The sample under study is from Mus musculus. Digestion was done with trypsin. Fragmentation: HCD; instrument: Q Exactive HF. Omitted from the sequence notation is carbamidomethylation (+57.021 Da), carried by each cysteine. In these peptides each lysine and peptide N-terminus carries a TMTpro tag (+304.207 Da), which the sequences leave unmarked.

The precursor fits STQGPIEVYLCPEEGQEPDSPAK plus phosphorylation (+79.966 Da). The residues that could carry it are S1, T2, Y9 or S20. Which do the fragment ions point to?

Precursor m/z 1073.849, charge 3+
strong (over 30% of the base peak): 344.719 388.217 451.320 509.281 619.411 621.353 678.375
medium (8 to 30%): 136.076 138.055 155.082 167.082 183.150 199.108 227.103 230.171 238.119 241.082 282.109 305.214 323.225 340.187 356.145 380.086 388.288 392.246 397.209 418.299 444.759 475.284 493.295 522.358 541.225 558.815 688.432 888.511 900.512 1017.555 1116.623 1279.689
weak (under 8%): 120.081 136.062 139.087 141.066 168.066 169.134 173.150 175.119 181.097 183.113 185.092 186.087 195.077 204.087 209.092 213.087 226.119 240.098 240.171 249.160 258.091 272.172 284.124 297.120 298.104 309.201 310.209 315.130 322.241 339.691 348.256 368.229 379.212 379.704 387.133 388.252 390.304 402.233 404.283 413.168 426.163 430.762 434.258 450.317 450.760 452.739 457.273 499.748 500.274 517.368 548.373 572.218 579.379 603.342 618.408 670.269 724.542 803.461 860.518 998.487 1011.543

STQGPIEVYLCPEEGQEPDS[+79.9663]PAK, modified at S20. Take y_6(2+) at 499.748, y_6 at 998.487 and b_9 at 1279.689: this evidence fits S20 and not Y9. When tested against b_3 at 621.353, b_4 at 678.375 and b_7 at 1017.555, the placement at S20 holds and the placement at T2 does not. Take b_3 at 621.353, b_4 at 678.375 and b_7 at 1017.555: this evidence fits S20 and not S1.

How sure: 99%
Annotation: 136.076 imm Y | 155.082 int. GP | 185.092 int. PD-CO | 186.087 int. QG | 199.108 int. PE-CO | 209.092 int. PE-H2O | 213.087 int. PD | 227.103 int. PE | 258.091 int. CP | 297.120 int. EGQ-H2O | 305.214 cleaved tag | 310.209 y_3(2+) | 315.130 int. EGQ | 340.187 int. PIE | 344.719 y_4-H3PO4(2+) | 356.145 int. PEE | 380.086 int. PDS[+79.9663] | 387.133 int. CPE | 392.246 b_1 | 397.209 int. GPIE | 402.233 y_5-H3PO4(2+) | 413.168 int. PEEG | 450.760 y_6-H3PO4(2+) | 451.320 y_1 | 475.284 b_2-H2O | 493.295 b_2 | 499.748 y_6(2+) | 522.358 y_2 | 541.225 int. PEEGQ | 603.342 b_3-H2O | 619.411 y_3 | 621.353 b_3 | 670.269 int. PEEGQE | 678.375 b_4 | 688.432 y_4-H3PO4 | 803.461 y_5-H3PO4 | 860.518 a_6 | 888.511 b_6 | 900.512 y_6-H3PO4 | 998.487 y_6 | 1017.555 b_7 | 1116.623 b_8 | 1279.689 b_9